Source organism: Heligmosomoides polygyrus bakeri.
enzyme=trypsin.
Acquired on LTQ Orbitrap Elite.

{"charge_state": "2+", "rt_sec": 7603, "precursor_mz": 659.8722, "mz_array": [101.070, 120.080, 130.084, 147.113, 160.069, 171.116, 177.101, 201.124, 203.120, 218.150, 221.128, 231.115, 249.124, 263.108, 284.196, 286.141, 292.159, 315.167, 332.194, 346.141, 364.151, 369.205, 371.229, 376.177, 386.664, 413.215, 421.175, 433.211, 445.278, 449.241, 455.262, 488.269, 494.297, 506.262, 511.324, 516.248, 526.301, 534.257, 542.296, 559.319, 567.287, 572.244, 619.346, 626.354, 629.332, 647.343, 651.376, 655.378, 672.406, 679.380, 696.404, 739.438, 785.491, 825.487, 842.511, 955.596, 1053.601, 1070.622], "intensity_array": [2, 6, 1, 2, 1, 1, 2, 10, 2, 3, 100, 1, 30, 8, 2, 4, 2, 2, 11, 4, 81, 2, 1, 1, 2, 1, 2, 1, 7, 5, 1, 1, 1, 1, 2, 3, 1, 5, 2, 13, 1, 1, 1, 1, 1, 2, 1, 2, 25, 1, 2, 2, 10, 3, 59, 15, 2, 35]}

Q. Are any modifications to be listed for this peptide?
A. Negative.

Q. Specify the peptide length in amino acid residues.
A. Number of residues: 12.

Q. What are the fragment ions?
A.
m/z 147.113: y1 +K
m/z 218.150: y2 +A
m/z 332.194: y3 +N
m/z 445.278: y4 +L
m/z 559.319: y5 +N
m/z 672.406: y6 +L
m/z 785.491: y7 +I
m/z 842.511: y8 +G
m/z 955.596: y9 +I
m/z 1070.622: y10 +D
m/z 249.124: b2 +TF
m/z 364.151: b3 +D
m/z 534.257: b5 +IG
m/z 647.343: b6 +I
m/z 130.084: y1-NH3
m/z 201.124: y2-NH3
m/z 315.167: y3-NH3
m/z 542.296: y5-NH3
m/z 655.378: y6-NH3
m/z 825.487: y8-NH3
m/z 1053.601: y10-NH3
m/z 231.115: b2-H2O
m/z 346.141: b3-H2O
m/z 516.248: b5-H2O
m/z 629.332: b6-H2O
m/z 221.128: a2
m/z 506.262: a5
m/z 619.346: a6
m/z 284.196: internal IGI
m/z 286.141: internal DIG
m/z 413.215: internal NLNA
m/z 433.211: internal FDIG
m/z 455.262: internal LNLN
m/z 120.080: imm F

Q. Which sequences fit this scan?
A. TFDIGILNLNAK [99%]

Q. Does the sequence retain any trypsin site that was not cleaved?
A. None.

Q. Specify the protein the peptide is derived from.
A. Transthyretin-like family protein (HPBE_LOCUS18023, A0A183G854), residues 120 to 131.

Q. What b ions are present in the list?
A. b2, b3, b5 and b6.

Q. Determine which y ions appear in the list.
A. y1, y2, y3, y4, y5, y6, y7, y8, y9 and y10.